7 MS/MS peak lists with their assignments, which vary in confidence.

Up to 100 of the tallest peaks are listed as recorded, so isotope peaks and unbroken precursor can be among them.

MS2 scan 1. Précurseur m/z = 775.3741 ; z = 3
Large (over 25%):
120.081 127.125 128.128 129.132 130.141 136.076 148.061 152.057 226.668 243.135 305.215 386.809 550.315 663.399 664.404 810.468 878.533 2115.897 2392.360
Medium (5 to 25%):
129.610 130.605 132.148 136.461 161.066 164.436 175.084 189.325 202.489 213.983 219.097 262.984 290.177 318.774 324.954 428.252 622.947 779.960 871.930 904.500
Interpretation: [TMTpro]-SGTIFDNFLITNDEAYAE - high
Modified residues: a TMTpro tag on the N-terminus; Precursor mass error: -7.6 ppm; Bonds covered: 5 of 17; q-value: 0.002
Assignments: 120.081 = immonium F; 136.076 = immonium Y; 663.399 = b4; 550.315 = b3; 664.404 = b4 isotope; 810.468 = b5; 130.141 = tag reporter; 129.132 = tag reporter; 148.061 = y1; 305.215 = tag ion; 127.125 = tag reporter; 128.128 = tag reporter; 219.097 = y2; 132.148 = tag reporter

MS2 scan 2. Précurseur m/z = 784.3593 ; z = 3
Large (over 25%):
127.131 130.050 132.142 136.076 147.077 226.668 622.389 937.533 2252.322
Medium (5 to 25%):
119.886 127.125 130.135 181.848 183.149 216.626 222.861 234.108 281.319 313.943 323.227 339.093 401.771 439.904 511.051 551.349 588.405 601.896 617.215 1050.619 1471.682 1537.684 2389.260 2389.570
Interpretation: [TMTpro]-FVAISDLYEPIDDGC[Methylthio]ESQ - high
Modified residues: a TMTpro tag on the N-terminus and methylthio (MMTS) blocking on C15; Precursor mass error: -4.6 ppm; Bonds covered: 6 of 17; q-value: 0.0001
Assignments: 622.389 = b3; 937.533 = b6; 136.076 = immonium Y; 127.131 = tag reporter; 147.077 = y1; 132.142 = tag reporter; 127.125 = tag reporter; 1050.619 = b7; 551.349 = b2; 130.135 = tag reporter; 234.108 = y2

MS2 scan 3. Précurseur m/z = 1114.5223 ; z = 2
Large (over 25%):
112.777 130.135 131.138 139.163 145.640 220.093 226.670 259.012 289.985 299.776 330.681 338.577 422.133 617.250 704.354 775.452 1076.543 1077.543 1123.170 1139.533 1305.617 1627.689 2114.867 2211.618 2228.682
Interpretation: [TMTpro]-LLEDGEDFNLGDALDSSN - low
Assignments: 775.452 = b4; 1076.543 = b7; 131.138 = tag reporter; 130.135 = tag reporter; 1077.543 = b7 isotope; 220.093 = y2

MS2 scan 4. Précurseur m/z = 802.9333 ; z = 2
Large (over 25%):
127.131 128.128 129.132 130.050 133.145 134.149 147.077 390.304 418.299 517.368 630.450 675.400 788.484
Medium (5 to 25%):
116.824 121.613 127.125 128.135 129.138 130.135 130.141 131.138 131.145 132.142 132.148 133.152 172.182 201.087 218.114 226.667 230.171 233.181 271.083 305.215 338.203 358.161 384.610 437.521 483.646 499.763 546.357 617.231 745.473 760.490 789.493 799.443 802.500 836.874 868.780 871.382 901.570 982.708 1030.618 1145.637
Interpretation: [TMTpro]-IQEIIEDLEAQ - very high
Modified residues: a TMTpro tag on the N-terminus; Precursor mass error: -6.8 ppm; Bonds covered: 9 of 10; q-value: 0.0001
Assignments: 675.400 = b3; 418.299 = b1; 788.484 = b4; 147.077 = y1; 127.131 = tag reporter; 134.149 = tag reporter; 129.132 = tag reporter; 128.128 = tag reporter; 390.304 = a1; 133.145 = tag reporter; 127.125 = tag reporter; 130.135 = tag reporter; 133.152 = tag reporter; 218.114 = y2; 1145.637 = b7; 546.357 = b2; 128.135 = tag reporter; 132.148 = tag reporter; 305.215 = tag ion; 131.138 = tag reporter; 131.145 = tag reporter; 129.138 = tag reporter; 358.161 = IED internal; 901.570 = b5; 130.141 = tag reporter; 132.142 = tag reporter; 760.490 = a4; 201.087 = y2-NH3; 1030.618 = b6; 789.493 = b4 isotope

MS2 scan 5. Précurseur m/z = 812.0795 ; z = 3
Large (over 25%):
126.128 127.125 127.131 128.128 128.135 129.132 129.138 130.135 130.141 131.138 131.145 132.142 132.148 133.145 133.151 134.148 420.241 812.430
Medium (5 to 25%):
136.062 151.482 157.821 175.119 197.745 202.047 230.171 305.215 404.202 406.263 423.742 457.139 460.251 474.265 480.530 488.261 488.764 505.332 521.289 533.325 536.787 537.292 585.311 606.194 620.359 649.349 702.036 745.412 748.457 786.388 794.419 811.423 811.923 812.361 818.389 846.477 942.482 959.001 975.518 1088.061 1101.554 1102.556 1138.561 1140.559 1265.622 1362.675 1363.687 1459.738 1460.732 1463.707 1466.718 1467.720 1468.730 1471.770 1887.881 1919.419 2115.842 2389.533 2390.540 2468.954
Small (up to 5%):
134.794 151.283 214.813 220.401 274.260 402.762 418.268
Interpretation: [TMTpro]-QRQEEPPPGPQRPDQSAAAA - high
Modified residues: a TMTpro tag on the N-terminus; Precursor mass error: -6.3 ppm; Bonds covered: 5 of 19; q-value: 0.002
Assignments: 127.131 = tag reporter; 128.135 = tag reporter; 128.128 = tag reporter; 130.135 = tag reporter; 129.132 = tag reporter; 131.138 = tag reporter; 127.125 = tag reporter; 129.138 = tag reporter; 132.148 = tag reporter; 130.141 = tag reporter; 131.145 = tag reporter; 126.128 = tag reporter; 133.145 = tag reporter; 133.151 = tag reporter; 134.148 = tag reporter; 132.142 = tag reporter; 536.787 = b6^2; 488.261 = b5^2; 1459.738 = y15; 1460.732 = y15 isotope; 1265.622 = y13; 537.292 = b6^2 isotope; 959.001 = b14^2; 423.742 = b4^2; 975.518 = b5; 305.215 = tag ion; 488.764 = b5^2 isotope; 846.477 = b4; 786.388 = y16-NH3^2; 1363.687 = y14 isotope; 1362.675 = y14; 585.311 = b7^2

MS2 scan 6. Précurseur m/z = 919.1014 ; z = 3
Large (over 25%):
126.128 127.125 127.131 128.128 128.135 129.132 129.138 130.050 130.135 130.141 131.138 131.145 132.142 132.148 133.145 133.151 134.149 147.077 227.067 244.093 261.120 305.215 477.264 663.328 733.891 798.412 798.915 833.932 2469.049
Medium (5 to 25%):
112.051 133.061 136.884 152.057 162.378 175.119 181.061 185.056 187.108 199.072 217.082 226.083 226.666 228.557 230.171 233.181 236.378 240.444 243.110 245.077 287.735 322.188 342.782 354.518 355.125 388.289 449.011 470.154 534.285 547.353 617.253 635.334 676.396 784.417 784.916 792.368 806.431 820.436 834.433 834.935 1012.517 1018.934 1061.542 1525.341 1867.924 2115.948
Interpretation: [TMTpro]-GDGEEQNK[TMTpro]EALQDVEDENQ - very high
Modified residues: a TMTpro tag on the N-terminus and a TMTpro tag on K8; Precursor mass error: -9.2 ppm; Bonds covered: 10 of 18; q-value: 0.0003
Assignments: 131.138 = tag reporter; 127.131 = tag reporter; 129.132 = tag reporter; 126.128 = tag reporter; 128.128 = tag reporter; 131.145 = tag reporter; 133.151 = tag reporter; 128.135 = tag reporter; 132.142 = tag reporter; 133.145 = tag reporter; 127.125 = tag reporter; 130.135 = tag reporter; 132.148 = tag reporter; 130.141 = tag reporter; 129.138 = tag reporter; 134.149 = tag reporter; 244.093 = y2-NH3; 477.264 = b2; 261.120 = y2; 798.915 = b9^2 isotope; 147.077 = y1; 663.328 = b4; 798.412 = b9^2; 305.215 = tag ion; 733.891 = b8^2; 833.932 = b10^2; 834.433 = b10^2 isotope; 792.368 = b5; 243.110 = y2-H2O; 635.334 = a4; 534.285 = b3; 676.396 = NK[TMTpro]E internal; 834.935 = b10^2 2nd isotope; 1061.542 = b14^2

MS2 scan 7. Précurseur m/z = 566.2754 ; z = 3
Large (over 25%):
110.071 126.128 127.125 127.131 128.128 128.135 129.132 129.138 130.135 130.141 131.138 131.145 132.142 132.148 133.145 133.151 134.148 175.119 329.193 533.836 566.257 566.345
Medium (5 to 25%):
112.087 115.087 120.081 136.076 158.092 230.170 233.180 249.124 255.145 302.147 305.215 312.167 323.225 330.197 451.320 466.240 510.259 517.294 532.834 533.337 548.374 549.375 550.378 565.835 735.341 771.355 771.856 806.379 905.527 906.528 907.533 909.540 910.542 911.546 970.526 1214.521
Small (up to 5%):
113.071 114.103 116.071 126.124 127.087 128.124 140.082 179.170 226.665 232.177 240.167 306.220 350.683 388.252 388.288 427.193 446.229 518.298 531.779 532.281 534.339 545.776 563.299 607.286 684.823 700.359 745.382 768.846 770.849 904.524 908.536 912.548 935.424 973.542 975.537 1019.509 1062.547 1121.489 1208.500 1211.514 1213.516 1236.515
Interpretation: [TMTpro]-RDGEEAGAYDGPR - very high
Modified residues: a TMTpro tag on the N-terminus; Precursor mass error: -5.5 ppm; Bonds covered: 9 of 12; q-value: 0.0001
Assignments: 129.138 = tag reporter; 132.148 = tag reporter; 134.148 = tag reporter; 132.142 = tag reporter; 131.145 = tag reporter; 133.151 = tag reporter; 127.131 = tag reporter; 130.135 = tag reporter; 128.135 = tag reporter; 129.132 = tag reporter; 128.128 = tag reporter; 130.141 = tag reporter; 133.145 = tag reporter; 127.125 = tag reporter; 126.128 = tag reporter; 131.138 = tag reporter; 329.193 = y3; 175.119 = y1; 136.076 = immonium Y; 255.145 = y2-NH3; 305.215 = tag ion; 158.092 = y1-NH3; 735.341 = y7; 312.167 = y3-NH3; 330.197 = y3 isotope; 112.087 = immonium R-NH3; 806.379 = y8; 510.259 = b7^2; 1121.489 = y11; 128.124 = tag reporter; 745.382 = b4-NH3; 545.776 = b8^2; 935.424 = y9; 684.823 = b10^2; 607.286 = y5; 126.124 = tag reporter; 1019.509 = b7; 427.193 = y4-NH3; 1236.515 = y12; 306.220 = tag ion isotope; 446.229 = b5^2

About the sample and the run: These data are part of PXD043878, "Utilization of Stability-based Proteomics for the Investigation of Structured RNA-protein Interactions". The origin of the sample is Homo sapiens. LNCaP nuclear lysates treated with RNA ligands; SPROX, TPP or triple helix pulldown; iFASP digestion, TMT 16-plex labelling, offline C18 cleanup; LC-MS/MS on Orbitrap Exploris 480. Sample details: strain: LNCaP; material: nuclear lysate. The proteins underwent trypsin digestion. For these measurements the instrument was Orbitrap Exploris 480 and fragmentation was done by HCD.